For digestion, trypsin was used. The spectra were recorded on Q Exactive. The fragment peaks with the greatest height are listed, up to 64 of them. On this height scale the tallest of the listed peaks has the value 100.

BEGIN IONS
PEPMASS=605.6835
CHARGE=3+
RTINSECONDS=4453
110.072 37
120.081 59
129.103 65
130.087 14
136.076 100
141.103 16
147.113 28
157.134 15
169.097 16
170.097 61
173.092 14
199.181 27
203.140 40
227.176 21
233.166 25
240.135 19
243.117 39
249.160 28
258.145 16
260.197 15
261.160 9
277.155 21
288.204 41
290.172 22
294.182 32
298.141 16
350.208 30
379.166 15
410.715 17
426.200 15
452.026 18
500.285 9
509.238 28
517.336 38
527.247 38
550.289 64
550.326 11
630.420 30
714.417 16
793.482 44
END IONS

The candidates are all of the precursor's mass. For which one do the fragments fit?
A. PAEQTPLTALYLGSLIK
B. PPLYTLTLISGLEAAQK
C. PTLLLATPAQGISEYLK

Choice A, PAEQTPLTALYLGSLIK.

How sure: 0.99
What each peak is: 129.103: y1-H2O, 130.087: y1-NH3, 136.076: imm. Y, 141.103: a2, 147.113: y1, 169.097: b2, 240.135: internal LGS-H2O, 258.145: internal LGS, 260.197: y2, 298.141: b3, 426.200: b4, 509.238: b5-H2O, 517.336: y5, 527.247: b5, 630.420: y6, 793.482: y7